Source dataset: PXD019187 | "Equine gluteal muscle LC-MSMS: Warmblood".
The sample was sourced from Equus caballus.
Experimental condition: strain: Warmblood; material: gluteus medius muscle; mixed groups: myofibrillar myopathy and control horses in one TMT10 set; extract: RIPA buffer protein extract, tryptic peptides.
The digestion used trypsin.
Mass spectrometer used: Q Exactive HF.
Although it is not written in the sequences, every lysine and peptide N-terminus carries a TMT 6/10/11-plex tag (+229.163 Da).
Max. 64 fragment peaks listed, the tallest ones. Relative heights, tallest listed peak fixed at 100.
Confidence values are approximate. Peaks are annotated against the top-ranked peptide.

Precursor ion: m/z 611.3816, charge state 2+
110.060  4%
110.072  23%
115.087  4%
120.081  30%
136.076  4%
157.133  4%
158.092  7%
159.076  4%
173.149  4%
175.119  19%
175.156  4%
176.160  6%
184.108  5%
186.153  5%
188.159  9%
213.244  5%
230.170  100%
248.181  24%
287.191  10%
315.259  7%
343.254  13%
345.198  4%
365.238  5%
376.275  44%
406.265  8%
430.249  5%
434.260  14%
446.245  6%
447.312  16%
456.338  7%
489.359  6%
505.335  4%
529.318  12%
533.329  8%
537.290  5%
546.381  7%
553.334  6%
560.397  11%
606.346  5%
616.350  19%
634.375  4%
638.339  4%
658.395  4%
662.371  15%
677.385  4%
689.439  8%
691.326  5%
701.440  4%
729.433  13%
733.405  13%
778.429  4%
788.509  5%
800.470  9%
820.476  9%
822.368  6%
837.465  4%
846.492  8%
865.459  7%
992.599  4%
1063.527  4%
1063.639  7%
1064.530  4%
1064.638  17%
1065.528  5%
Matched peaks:
  120.081 F immonium
  230.170 tag ion
  287.191 b1
  376.275 y1
  406.265 a2
  434.260 b2
  489.359 y2
  505.335 a3
  533.329 b3
  560.397 y3
  634.375 a4
  662.371 b4
  689.439 y4
  733.405 b5
  788.509 y5
  846.492 b6
Top candidate: GFVEALK
Match confidence: near certain
PTMs: only the fixed ones
Chemical formula: C52[13C]8H98N10[15N]2O14
Theoretical neutral mass: 1220.7535 Da
Precursor error: -3.9 ppm
Intensity explained: 44%
Bond coverage: 6 of 6
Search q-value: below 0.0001
Species: Equus caballus
Precursor neutral mass: 1220.749 Da
Order not fixed by the main ion series: none